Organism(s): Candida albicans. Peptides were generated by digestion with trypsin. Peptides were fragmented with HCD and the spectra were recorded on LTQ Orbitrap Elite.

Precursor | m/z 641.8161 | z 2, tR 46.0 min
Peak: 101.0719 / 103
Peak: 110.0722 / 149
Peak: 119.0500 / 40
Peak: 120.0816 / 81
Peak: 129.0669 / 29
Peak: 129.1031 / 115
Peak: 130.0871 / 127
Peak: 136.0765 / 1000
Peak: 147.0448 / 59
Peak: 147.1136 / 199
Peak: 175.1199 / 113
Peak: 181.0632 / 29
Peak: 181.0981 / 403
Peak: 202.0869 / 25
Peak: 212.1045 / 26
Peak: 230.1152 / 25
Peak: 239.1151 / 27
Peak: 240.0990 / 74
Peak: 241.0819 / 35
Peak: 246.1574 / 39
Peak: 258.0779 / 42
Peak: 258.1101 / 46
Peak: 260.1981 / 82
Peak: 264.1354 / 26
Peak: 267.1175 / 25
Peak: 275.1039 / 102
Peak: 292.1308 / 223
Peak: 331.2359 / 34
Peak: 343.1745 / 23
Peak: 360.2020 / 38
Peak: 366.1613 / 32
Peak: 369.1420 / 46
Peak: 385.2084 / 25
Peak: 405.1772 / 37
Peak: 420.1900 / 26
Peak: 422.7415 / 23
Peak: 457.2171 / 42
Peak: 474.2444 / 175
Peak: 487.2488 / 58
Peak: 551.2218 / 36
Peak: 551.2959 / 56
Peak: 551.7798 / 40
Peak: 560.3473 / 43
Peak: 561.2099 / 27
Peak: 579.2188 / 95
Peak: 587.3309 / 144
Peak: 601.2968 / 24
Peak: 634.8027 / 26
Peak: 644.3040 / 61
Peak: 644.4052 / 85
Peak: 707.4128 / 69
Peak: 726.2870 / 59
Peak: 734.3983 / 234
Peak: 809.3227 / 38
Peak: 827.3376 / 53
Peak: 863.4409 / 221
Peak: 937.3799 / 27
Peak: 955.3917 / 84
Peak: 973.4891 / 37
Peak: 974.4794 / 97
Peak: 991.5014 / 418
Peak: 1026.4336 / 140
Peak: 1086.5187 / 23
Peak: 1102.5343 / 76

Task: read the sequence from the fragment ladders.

Precursor m/z 641.8161 at 2+ works out to 1281.618 Da neutral mass.

The y series goes from the C-terminus, and its starting value is water plus a proton (19.018):
y1 175.1199: +156.1021 = R
y2 246.1574: +71.0375 = A
y3 360.2020: +114.0446 = N
y4 474.2444: +114.0424 = N
y5 587.3309: +113.0865 = L/I
y6 734.3983: +147.0674 = F
y7 863.4409: +129.0426 = E
y8 991.5014: +128.0605 = Q
End of the y ladder to MH+: 291.12 = a gap that fits Q + Y (order open)

b series from the N-terminal end, starting value H+ (1.007):
b2 292.1308: +291.1235 = a gap that fits Q + Y (order open)
b3 420.1900: +128.0592 = Q

What the steps support is [291.1235 Da]QEFLNNAR; they leave the rest open. Each L may be isoleucine.

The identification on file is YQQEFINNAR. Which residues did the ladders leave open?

Gap 291.1235 -> YQ (291.122)
Total: 1281.610 Da calculated, 1281.618 Da from the precursor.

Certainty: very strong, 99%
Peak labels: {"101.07": "immonium Q", "120.08": "immonium F", "136.08": "immonium Y", "175.12": "y1", "230.12": "internal QE-28", "240.10": "internal QE-18", "246.16": "y2", "258.11": "internal QE", "264.14": "a2", "275.10": "b2-17", "292.13": "b2", "343.17": "y3-17", "360.20": "y3", "405.18": "internal QEF", "420.19": "b3", "457.22": "y4-17", "474.24": "y4", "487.25": "y8-18(2+)", "587.33": "y5", "734.40": "y6", "863.44": "y7", "973.49": "y8-18", "974.48": "y8-17", "991.50": "y8", "1102.53": "y9-17"}